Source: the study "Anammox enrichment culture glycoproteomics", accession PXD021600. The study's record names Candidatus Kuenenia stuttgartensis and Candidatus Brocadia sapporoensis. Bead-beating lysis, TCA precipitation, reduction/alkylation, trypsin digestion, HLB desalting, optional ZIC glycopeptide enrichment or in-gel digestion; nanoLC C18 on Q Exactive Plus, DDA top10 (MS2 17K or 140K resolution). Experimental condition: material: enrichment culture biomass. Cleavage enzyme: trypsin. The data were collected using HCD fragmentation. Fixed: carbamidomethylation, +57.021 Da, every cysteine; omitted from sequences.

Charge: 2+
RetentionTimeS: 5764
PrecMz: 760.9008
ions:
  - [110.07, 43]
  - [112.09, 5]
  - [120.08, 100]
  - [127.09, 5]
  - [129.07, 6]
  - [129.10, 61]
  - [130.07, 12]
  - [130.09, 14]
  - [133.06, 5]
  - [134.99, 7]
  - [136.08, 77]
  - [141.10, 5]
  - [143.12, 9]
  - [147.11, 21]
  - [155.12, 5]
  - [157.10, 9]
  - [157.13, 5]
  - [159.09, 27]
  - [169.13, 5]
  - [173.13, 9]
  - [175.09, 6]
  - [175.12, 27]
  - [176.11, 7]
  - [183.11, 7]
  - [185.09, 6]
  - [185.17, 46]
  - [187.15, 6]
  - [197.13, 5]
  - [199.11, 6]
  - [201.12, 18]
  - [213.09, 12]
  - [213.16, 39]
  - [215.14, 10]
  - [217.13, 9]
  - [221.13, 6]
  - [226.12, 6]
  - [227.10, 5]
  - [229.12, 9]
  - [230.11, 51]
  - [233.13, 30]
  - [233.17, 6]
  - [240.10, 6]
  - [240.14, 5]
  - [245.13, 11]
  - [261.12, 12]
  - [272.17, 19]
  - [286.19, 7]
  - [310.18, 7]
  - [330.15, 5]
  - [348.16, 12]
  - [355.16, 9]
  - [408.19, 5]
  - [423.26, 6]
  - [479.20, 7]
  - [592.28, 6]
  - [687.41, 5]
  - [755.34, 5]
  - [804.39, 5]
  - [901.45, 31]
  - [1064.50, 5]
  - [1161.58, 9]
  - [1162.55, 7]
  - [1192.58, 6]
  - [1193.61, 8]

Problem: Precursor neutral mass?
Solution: 1519.787 Da, where the mass equals 2 times (m/z − 1.00728).

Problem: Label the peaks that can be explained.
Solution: 147.11 (y1), 310.18 (y2), 423.26 (y3), 901.45 (y7), 1161.58 (y9), 213.16 (b2), 129.10 (y1-H2O), 130.09 (y1-NH3), 1193.61 (b10-H2O), 185.17 (a2), 330.15 (int YPS-H2O), 348.16 (int YPS), 408.19 (int FPY), 479.20 (int PSYM), 592.28 (int PSYML), 755.34 (int PSYMLY), 120.08 (immonium F), 136.08 (immonium Y)

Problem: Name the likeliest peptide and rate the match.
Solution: IVFPYPSYMLYK (confidence 99%)

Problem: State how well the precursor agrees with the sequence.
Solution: Expected m/z 760.8965; deviation +5.6 ppm.